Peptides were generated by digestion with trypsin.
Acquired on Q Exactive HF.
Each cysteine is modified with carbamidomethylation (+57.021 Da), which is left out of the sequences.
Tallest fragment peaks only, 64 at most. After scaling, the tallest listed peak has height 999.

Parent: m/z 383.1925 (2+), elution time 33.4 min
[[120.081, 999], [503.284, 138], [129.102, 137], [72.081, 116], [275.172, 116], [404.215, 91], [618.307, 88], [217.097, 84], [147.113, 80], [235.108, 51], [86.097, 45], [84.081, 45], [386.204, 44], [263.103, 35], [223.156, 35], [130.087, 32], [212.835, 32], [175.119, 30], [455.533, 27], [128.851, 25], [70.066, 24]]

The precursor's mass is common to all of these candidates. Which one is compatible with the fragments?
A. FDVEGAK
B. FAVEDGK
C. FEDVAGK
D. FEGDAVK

A

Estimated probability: 99%
Fragment assignments: 72.081 = immonium V, 84.081 = immonium K-NH3, 120.081 = immonium F, 129.102 = y1-H2O, 130.087 = y1-NH3, 147.113 = y1, 235.108 = a2, 263.103 = b2, 275.172 = y3, 386.204 = y4-H2O, 404.215 = y4, 503.284 = y5, 618.307 = y6